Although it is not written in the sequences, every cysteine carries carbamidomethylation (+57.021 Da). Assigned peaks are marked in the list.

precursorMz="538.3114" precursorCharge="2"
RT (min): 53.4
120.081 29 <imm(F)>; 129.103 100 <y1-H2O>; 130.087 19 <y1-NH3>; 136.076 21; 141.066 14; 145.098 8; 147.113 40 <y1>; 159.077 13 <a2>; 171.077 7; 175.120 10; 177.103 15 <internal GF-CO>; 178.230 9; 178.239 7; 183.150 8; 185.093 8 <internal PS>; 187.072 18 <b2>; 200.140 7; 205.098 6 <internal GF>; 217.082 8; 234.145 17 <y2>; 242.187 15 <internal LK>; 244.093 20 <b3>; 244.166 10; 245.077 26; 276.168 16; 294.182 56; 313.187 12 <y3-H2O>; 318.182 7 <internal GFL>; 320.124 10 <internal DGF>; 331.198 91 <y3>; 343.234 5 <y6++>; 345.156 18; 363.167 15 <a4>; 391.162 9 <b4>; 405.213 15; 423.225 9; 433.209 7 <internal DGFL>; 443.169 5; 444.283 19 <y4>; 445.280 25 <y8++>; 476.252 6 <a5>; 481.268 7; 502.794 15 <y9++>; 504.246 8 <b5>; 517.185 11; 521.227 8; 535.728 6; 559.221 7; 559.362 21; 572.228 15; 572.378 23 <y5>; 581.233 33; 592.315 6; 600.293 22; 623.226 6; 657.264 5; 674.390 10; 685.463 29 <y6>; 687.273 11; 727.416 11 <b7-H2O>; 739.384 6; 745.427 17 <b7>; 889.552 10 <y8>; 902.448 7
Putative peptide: ADGFLKIPSK (confidence 0.99)
Modifications: none
Molecular formula: C50H82N12O14
Theoretical neutral mass: 1074.6073 Da
Mass error: +0.8 ppm
Explained intensity: 59%
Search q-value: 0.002
Protein match: Serotransferrin (TF, Q29443)
Taxon: Bos taurus
Neutral mass: 1074.608 Da
Peptide ends: one end was not made by the enzyme
Order not shown by the fragments: none

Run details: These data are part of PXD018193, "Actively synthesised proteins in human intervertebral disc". The biological material was derived from Homo sapiens. Conditions of this sample: material: nucleus pulposus; clinical group: adolescent idiopathic scoliosis (young, non-degenerated); treatment: ex vivo explant culture with heavy arginine and lysine in hypoxia (1% oxygen); time: 7 days; medium: arginine- and lysine-free alpha-MEM with 10% dialysed FBS, Arg6 and Lys4. Digest: trypsin. Recorded with HCD fragmentation (instrument: Orbitrap Fusion Lumos).